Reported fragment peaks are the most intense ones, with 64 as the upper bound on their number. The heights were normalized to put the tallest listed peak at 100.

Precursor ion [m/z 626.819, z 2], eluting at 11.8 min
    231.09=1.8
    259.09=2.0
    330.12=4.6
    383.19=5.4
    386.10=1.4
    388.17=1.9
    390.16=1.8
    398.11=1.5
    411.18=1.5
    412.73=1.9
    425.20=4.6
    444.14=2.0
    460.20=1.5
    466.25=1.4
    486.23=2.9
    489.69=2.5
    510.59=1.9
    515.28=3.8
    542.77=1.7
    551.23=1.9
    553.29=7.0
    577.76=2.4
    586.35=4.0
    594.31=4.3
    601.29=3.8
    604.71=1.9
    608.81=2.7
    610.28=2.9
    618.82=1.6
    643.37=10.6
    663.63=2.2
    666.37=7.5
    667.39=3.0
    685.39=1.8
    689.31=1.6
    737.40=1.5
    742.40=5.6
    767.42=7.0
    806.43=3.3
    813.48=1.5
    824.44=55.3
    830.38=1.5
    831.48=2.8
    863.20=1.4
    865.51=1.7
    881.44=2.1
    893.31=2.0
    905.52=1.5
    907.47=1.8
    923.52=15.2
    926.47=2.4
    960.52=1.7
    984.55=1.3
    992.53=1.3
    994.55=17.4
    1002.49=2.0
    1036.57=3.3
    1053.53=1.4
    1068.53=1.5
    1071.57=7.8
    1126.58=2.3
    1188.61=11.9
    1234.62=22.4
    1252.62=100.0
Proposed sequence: EEAVGTIKDKY, probability 0.99
Modifications: none
Formula: C55H89N13O20
Calculated monoisotopic mass: 1251.6347 Da
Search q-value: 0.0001
Protein match: Serine/threonine-protein kinase MRCK beta (CDC42BPB, Q9Y5S2)
Residues: 752-762
Protein's organism: Homo sapiens
Ions assigned: 231.09 = a2, 259.09 = b2, 330.12 = b3, 411.18 = b4-H2O, 412.73 = y7²⁺, 425.20 = y3, 486.23 = b5, 553.29 = y4, 666.37 = y5, 767.42 = y6, 806.43 = y7-H2O, 824.44 = y7, 905.52 = y8-H2O, 923.52 = y8, 994.55 = y9, 1053.53 = b10-H2O, 1071.57 = b10, 1252.62 = p

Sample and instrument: Material from Homo sapiens was analysed. Recorded for this sample: material: pleural effusion cells; clinical group: epithelioid malignant pleural mesothelioma; extract: HLA class I peptides (W6/32 immunoprecipitation). The peptides were not produced by a protease digestion step. The instrument was Bruker Daltonics timsTOF series.